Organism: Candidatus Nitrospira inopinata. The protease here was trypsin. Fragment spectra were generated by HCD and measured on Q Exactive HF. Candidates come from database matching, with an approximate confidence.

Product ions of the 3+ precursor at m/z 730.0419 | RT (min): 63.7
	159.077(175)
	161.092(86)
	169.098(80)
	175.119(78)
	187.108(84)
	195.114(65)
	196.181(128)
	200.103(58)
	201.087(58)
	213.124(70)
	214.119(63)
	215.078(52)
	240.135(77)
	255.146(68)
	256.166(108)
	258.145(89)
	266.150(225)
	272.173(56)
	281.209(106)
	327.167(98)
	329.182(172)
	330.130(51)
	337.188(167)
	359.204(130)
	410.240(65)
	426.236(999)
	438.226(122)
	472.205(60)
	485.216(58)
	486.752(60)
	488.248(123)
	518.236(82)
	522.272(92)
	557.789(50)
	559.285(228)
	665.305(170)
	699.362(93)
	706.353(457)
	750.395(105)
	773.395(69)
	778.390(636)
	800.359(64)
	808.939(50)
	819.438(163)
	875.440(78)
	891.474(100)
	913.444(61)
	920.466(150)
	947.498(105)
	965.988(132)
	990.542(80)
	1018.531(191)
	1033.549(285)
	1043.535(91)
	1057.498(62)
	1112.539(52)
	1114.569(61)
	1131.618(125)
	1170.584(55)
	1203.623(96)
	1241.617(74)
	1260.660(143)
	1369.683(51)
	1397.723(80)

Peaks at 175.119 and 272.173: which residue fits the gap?
The interval measures 97.054 and matches proline (P), residue mass 97.053.

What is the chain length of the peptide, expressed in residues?
Peptide length = 20 residues.

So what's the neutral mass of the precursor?
2187.104 Da, where the mass equals 3 times (m/z − 1.00728).

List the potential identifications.
TGVSVEAFHEIAQIFAESPR (99%)

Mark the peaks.
159.077 b2 | 169.098 internal VS-18 | 175.119 y1 | 187.108 internal VS | 200.103 internal AQ | 201.087 internal EA | 240.135 b3-18 | 255.146 y2-17 | 258.145 b3 | 272.173 y2 | 327.167 b4-18 | 359.204 y3 | 426.236 b5-18 | 485.216 internal EAFH | 488.248 y4 | 559.285 y5 | 699.362 y12^2+ | 706.353 y6 | 819.438 y7 | 947.498 y8 | 965.988 y17^2+ | 1018.531 y9 | 1057.498 b10 | 1131.618 y10 | 1170.584 b11 | 1241.617 b12 | 1260.660 y11 | 1369.683 b13 | 1397.723 y12

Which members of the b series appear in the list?
b2, b3, b10, b11, b12 and b13.

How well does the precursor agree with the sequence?
Referenced to the computed m/z of 730.0393, the error is +3.6 ppm.